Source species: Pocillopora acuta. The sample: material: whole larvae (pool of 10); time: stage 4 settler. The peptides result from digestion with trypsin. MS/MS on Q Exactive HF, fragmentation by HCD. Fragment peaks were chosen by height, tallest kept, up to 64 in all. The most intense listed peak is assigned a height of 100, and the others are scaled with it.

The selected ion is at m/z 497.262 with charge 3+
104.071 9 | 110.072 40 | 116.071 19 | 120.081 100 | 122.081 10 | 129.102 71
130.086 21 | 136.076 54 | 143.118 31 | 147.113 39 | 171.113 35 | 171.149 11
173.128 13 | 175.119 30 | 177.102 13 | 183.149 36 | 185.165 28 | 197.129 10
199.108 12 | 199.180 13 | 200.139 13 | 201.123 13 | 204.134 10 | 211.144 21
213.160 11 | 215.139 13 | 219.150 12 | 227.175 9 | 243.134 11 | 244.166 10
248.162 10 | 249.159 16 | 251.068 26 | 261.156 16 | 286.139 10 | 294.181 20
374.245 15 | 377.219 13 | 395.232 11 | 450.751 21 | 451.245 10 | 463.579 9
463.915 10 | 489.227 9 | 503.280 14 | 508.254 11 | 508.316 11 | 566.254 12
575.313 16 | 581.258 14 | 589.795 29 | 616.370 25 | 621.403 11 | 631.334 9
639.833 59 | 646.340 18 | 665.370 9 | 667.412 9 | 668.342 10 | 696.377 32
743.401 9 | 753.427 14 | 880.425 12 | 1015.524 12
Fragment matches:
147.113	y1
204.134	y2
261.156	y3
374.245	y4
503.280	y5
616.370	y6
753.427	y7
377.219	y7^2+
450.751	y8^2+
1015.524	y9
589.795	y10^2+
646.340	y11^2+
463.579	y12^3+
199.108	b2
129.102	y1-18
130.086	y1-17
294.181	b3-18
171.113	a2
183.149	int PL-28
211.144	int PL
215.139	int LE-28
243.134	int LE
110.072	imm H
120.081	imm F
136.076	imm Y
463.915	y12^3+ 13C
Putative peptide: TPLYDFHLELGGK, probability 0.99
Formula: C70H104N16O20
Matched intensity: 54%
Cleavages seen: 12 of 12
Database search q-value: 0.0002
Neutral mass: 1488.764 Da